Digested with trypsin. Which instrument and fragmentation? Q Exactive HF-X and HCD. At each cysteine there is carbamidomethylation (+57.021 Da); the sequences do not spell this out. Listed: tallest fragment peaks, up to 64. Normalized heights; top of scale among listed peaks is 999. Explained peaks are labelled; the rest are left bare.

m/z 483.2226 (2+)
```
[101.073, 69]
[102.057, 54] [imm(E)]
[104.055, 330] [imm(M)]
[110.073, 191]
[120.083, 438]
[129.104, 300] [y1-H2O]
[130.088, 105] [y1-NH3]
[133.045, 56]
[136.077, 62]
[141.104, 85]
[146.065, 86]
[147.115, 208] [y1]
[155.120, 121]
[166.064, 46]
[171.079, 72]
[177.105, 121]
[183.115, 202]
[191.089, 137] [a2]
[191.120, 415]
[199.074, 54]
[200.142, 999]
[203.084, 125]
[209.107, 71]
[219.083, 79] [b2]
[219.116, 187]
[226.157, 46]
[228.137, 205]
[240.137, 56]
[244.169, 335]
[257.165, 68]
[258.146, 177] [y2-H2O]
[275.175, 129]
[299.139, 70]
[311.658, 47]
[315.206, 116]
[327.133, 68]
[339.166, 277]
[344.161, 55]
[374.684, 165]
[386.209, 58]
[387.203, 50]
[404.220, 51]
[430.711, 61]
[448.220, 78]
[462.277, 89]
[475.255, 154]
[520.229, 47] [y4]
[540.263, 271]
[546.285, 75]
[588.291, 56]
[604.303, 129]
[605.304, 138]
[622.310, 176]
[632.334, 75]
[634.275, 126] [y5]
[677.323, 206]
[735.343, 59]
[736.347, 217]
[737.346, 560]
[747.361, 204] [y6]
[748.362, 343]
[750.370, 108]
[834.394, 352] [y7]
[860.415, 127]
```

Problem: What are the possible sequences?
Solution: MSLNDEEK 0.99
Further peaks fit a co-eluting peptide: NLMEAEQK, charge 2, m/z 481.74; its peaks: b2 228.137, y2 275.175, y3 404.220, y4 475.255, y5 604.303, y6 735.343